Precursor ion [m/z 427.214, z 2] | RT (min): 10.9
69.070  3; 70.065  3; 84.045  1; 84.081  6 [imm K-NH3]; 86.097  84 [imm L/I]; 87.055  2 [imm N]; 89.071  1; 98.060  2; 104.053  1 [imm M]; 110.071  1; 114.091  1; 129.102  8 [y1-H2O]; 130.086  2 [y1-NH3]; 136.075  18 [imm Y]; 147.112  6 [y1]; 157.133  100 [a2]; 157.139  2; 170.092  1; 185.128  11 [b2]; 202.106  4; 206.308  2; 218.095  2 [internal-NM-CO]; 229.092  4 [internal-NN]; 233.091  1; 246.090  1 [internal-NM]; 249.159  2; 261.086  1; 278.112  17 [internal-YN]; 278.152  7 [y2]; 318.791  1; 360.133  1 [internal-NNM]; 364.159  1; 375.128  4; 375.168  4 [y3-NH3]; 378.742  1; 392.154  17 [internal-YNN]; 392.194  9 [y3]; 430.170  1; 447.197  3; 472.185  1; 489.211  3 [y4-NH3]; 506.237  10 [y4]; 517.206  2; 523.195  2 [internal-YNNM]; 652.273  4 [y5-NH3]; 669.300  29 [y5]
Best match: AIYNNMK, probability 99%
Modified residues: none
Chemical formula: C37H60N10O11S
Share of listed intensity explained: 90%
Backbone bonds with an ion: 5 of 6
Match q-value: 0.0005
Neutral mass: 852.413 Da

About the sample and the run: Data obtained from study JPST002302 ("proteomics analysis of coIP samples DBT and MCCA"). Sample species: Mus musculus. Conditions of this sample: treatment: anti-DBT antibody pull-down. Proteins were subjected to digestion with trypsin. MS/MS on Q Exactive, fragmentation by HCD.